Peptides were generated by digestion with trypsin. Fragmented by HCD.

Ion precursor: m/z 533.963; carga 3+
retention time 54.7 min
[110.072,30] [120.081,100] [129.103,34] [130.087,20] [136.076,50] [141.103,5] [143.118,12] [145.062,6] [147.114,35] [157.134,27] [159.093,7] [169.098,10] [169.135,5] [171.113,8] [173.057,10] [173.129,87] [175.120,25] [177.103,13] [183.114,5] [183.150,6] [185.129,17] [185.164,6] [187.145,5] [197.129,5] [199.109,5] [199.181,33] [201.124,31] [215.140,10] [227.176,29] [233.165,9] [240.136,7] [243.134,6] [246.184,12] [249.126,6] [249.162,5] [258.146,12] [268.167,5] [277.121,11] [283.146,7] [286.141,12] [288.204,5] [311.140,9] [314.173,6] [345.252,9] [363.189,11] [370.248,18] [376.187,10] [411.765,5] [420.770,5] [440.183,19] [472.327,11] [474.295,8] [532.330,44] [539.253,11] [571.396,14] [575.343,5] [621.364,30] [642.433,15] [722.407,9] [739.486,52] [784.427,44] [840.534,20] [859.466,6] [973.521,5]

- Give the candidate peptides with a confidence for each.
  SLALELNHFLVSEK
P(correct): 0.99
Not ruled out: none found

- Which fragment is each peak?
  110.072 [imm H] | 120.081 [imm F] | 129.103 [y(1)-H2O] | 130.087 [y(1)-NH3] | 147.114 [y(1)] | 173.129 [a(2)] | 183.114 [b(2)-H2O] | 201.124 [b(2)] | 258.146 [y(2)-H2O] | 314.173 [ALE internal] | 363.189 [y(3)] | 575.343 [y(5)] | 722.407 [y(6)] | 859.466 [y(7)] | 973.521 [y(8)]

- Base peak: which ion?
  The ion imm F accounts for m/z 120.081: the immonium ion of phenylalanine.

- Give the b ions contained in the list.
  b2.

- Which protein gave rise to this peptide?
  DNA-directed RNA polymerase subunit beta (rpoB, Q9XPS7), residues 1054 to 1067; number of other genes with the same peptide: 5.

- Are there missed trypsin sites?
  No, none.